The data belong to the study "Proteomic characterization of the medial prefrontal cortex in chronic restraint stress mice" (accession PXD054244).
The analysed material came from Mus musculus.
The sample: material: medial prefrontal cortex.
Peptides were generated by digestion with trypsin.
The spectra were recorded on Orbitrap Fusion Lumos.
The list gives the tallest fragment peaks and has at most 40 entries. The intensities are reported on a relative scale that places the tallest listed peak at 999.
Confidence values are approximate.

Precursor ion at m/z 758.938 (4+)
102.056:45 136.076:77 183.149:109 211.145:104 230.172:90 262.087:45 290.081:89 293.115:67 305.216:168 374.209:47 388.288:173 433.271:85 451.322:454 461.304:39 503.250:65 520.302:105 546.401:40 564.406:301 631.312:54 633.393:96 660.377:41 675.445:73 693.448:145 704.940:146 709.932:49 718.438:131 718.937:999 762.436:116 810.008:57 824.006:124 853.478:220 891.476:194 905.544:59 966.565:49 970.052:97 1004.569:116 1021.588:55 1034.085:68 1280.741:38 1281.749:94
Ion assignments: y1 +K[TMTpro] = 451.32 | y2 +I = 564.41 | y3 +E = 693.45 | y4 +C[Carbamidomethyl] = 853.48 | y5 +I = 966.57 | b1 +[TMTpro]-Q = 433.27 | b2 +S = 520.30 | b3 +L = 633.39 | b4 +E = 762.44 | b5 +E = 891.48 | b6 +L = 1004.57 | b7++ +K[TMTpro] = 718.94 | b9++ +PI = 824.01 | b10++ +Y = 905.54 | b11++ +E = 970.05 | b12++ +Q = 1034.09 | y3-H2O = 675.45 | b7-H2O++ = 709.93 | internal-PI-CO = 183.15 | internal-PI = 211.15 | internal-C[Carbamidomethyl]E-CO = 262.09 | internal-C[Carbamidomethyl]E = 290.08 | internal-YE = 293.12 | internal-PIY = 374.21 | internal-PIYE = 503.25 | internal-PIYEQ = 631.31 | immonium E = 102.06 | immonium Y = 136.08 | intact tag = 305.22
Plausible peptides:
* [TMTpro]-QSLEELK[TMTpro]PIYEQIC[Carbamidomethyl]EIK[TMTpro] - near certain
Mods: a TMTpro tag on the N-terminus, a TMTpro tag on K7, carbamidomethylation on C14 and a TMTpro tag on K17
Chemical formula: C118[13C]21H229N25[15N]6O40S
Monoisotopic mass: 3031.7085 Da
Intensity explained: 82%
Backbone bonds with an ion: 15 of 16
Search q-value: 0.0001
Protein: GTP-binding protein Di-Ras2 (Diras2, Q5PR73)
Organism: Mus musculus
Observed mass: 3031.723 Da
Order taken from the database: P8-I9